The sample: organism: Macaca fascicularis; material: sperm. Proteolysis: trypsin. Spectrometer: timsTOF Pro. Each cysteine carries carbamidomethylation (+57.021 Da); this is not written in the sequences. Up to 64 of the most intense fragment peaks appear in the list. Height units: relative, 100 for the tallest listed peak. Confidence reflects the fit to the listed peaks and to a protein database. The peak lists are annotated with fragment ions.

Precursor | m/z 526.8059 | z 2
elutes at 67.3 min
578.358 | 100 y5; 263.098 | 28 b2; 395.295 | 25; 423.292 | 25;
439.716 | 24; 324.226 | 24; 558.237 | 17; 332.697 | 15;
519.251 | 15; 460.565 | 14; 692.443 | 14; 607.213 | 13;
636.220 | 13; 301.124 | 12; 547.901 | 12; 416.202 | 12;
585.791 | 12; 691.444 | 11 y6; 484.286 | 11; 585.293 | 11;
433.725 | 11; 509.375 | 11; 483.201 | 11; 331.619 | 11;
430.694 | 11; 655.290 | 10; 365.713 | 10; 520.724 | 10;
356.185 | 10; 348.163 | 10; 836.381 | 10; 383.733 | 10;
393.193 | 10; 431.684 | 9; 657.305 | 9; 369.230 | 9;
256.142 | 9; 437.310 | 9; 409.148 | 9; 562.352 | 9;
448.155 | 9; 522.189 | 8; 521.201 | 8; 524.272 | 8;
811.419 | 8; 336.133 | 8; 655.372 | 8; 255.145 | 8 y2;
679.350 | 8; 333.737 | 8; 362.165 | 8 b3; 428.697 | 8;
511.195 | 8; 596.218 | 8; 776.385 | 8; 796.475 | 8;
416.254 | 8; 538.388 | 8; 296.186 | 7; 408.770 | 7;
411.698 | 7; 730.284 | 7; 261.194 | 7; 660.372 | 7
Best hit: FDVIPILVH
Chance of being right: 0.95
Modified residues: none | Theoretical neutral mass: 1051.6066 Da | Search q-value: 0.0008 | Observed mass: 1051.597 Da